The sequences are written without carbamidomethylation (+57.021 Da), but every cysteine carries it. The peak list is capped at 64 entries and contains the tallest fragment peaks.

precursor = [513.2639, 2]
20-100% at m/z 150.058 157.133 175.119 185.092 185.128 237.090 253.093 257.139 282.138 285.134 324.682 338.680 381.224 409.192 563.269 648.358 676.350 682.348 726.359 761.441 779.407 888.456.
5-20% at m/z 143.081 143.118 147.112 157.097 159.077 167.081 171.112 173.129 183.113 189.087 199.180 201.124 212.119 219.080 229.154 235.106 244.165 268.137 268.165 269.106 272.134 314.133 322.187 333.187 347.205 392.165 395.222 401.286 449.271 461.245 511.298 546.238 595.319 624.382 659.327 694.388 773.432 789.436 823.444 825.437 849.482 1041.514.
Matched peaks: y(1) 150.058 | y(2)-H2O 219.080 | y(2) 237.090 | b(2) 253.093 | internal-PGL 268.165 | b(5) 2+ 282.138 | b(6) 2+ 338.680 | b(3)-NH3 392.165 | b(7) 2+ 395.222 | b(3) 409.192 | b(5)-NH3 546.238 | b(5) 563.269 | a(6) 648.358 | b(6)-NH3 659.327 | b(6) 676.350 | a(7) 761.441 | y(7) 773.432 | b(7) 789.436 | y(8) 888.456
Peptide matches:
1. HDRPGLLSM, probability 0.99
Modified residues: none
Calculated monoisotopic mass: 1024.5124 Da
Mass error: +0.8 ppm
Source protein: Peptidyl-prolyl cis-trans isomerase (MMYC01_203505, A0A175W703)
Protein positions: 116-124
Cleavage: one end was not made by the enzyme
Residues whose order the peaks leave open: P4-G5

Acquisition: Species sampled: Madurella mycetomatis. Conditions of this sample: strain: MM55; material: mycelia; treatment: iron limitation; time: 7 days; medium: iron-deplete yeast nitrogen base with glucose and glutamine, pH 6.5; extract: SDS lysate, FASP tryptic digest. Proteolysis was carried out with trypsin. Acquisition: HCD on Q Exactive.